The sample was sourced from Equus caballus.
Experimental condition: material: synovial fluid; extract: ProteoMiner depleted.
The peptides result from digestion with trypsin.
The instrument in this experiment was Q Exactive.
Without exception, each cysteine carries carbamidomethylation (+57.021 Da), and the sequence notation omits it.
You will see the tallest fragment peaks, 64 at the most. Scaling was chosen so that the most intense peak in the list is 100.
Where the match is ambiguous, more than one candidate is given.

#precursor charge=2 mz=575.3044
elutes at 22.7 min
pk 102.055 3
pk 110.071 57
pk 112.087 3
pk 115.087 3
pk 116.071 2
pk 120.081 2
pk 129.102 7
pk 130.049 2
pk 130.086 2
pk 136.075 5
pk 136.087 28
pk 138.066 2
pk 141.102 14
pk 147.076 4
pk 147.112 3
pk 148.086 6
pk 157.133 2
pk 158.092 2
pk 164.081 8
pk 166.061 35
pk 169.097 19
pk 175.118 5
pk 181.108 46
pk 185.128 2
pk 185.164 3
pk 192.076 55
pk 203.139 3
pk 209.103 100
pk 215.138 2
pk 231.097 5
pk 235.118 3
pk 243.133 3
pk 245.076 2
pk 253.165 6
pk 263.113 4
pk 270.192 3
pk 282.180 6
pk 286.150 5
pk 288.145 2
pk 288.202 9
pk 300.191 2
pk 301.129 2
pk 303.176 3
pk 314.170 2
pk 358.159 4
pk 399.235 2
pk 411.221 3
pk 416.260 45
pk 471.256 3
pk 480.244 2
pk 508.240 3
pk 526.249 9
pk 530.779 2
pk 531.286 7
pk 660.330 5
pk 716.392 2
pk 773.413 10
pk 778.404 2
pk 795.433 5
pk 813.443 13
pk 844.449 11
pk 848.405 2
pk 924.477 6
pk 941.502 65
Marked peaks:
  102.055 E immonium
  110.071 H immonium
  112.087 R-NH3 immonium
  130.049 y1-NH3
  141.102 int(PA-CO)
  147.076 y1
  157.133 int(AL-CO)
  169.097 int(PA)
  181.108 a2
  185.128 int(AL)
  209.103 b2
  215.138 int(LE-CO)
  235.118 int(HP)
  243.133 int(LE)
  245.076 int(ED)
  270.192 int(LR)
  282.180 int(PAL)
  286.150 y2-NH3
  288.145 b3-H2O
  303.176 y2
  314.170 int(ALE)
  358.159 int(LED)
  399.235 y3-NH3
  411.221 int(PALE)
  416.260 y3
  471.256 y8++
  526.249 int(PALED)
  530.779 y9-H2O++
  531.286 y4
  660.330 y5
  773.413 y6
  844.449 y7
  924.477 y8-NH3
  941.502 y8
Best candidate: AHPALEDLRQ - near certain
Modified residues: none
Calculated mass: 1148.5938 Da
Bond coverage: 8 of 9
Protein: Apolipoprotein A-I (APOA1, A0A9L0RR06)
Location: 215-224
Protein's organism: Equus caballus
Order taken from the database: A1-H2